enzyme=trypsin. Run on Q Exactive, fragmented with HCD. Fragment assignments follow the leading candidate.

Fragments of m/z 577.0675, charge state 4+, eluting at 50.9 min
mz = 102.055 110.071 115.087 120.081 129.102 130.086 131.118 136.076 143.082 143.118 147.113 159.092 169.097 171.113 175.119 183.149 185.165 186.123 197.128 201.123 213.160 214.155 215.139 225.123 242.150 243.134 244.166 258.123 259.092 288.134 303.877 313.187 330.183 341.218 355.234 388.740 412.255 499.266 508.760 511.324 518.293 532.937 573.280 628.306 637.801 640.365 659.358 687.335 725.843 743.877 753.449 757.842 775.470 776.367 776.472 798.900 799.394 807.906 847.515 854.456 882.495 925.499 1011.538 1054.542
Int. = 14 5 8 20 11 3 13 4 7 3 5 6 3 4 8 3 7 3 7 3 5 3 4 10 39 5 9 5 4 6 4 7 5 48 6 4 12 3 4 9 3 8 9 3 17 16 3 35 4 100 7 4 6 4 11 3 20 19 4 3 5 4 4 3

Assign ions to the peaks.
y1 +K 147.113
y2 +P 244.166
y3 +P 341.218
y3++ 171.113
y4 +A 412.255
y5 +V 511.324
y6 +E 640.365
y7 +I 753.449
y8 +E 882.495
y9 +E 1011.538
b2 +AA 143.082
b3 +V 242.150
b4 +A 313.187
b5 +W 499.266
b6 +E 628.306
y1-H2O 129.102
y1-NH3 130.086
a2 115.087
a3 214.155
immonium E 102.055
immonium W 159.092

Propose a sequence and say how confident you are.
AAVAWEAGKPLSIEEIEVAPPK (very strong, 99%)

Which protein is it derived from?
Alcohol dehydrogenase class-3 (ADH5, P11766), residues 10 to 31.